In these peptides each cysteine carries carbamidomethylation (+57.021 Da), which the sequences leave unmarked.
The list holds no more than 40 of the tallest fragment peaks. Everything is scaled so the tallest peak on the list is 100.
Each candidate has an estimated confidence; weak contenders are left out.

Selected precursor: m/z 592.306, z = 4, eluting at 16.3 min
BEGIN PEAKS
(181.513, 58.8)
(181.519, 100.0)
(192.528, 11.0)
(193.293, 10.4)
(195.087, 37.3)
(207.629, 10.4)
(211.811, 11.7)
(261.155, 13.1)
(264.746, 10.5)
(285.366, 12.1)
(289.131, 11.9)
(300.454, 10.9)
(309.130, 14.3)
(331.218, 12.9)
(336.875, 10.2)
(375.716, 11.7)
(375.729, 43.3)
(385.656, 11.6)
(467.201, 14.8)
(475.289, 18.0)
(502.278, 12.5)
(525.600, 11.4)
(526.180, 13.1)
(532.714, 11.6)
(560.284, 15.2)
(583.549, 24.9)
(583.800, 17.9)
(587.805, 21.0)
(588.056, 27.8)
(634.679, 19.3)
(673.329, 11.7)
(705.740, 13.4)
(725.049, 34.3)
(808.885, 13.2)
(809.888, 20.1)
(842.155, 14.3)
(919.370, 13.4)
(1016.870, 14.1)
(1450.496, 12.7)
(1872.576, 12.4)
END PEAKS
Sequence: GHNASPGKDEVKPSPDFKTLNK (0.90)
Modifications: none; Bond coverage: 6 of 21; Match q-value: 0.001; Neutral mass: 2365.195 Da
Interpreted peaks: 375.729 [y6^2], 195.087 [b2], 588.056 [precursor-NH3^4], 587.805 [precursor-H2O^4], 475.289 [y4], 467.201 [b5], 309.130 [b3], 808.885 [b16^2], 261.155 [y2]

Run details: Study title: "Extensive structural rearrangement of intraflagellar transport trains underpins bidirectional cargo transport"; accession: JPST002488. The sample material stems from Chlamydomonas reinhardtii. Conditions of this sample: strain: CC-4422 (dhc1b-3, mt+); genotype: dhc1b-3 temperature-sensitive dynein-2 heavy chain mutant; material: cilia; treatment: 34 °C for 10 hours, in situ DSSO cross-linking; medium: Tris-acetate-phosphate (TAP); extract: DSSO cross-linked peptides, size exclusion chromatography fraction; fraction: SEC C4. Digested with trypsin. Spectrometer: Orbitrap Eclipse.